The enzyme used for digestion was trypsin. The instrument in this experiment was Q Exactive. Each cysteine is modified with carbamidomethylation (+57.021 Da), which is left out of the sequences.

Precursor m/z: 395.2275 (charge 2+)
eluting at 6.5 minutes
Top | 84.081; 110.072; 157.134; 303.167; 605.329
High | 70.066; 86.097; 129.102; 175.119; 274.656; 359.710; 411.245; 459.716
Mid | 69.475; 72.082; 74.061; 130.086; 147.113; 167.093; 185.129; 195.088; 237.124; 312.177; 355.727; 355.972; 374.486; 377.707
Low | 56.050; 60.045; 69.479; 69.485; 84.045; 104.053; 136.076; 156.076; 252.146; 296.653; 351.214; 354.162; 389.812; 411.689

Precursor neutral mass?
788.440 Da, where the mass equals 2 times (m/z − 1.00728).

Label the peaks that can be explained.
m/z 175.12: y1
m/z 312.18: y2
m/z 411.25: y3
m/z 274.66: y4(2+)
m/z 605.33: y5
m/z 303.17: y5(2+)
m/z 359.71: y6(2+)
m/z 185.13: b2
m/z 157.13: a2
m/z 167.09: int. GH-CO
m/z 195.09: int. GH
m/z 72.08: Imm-V
m/z 86.10: Imm-L/I
m/z 110.07: Imm-H

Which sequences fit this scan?
ALGHVHR (99%)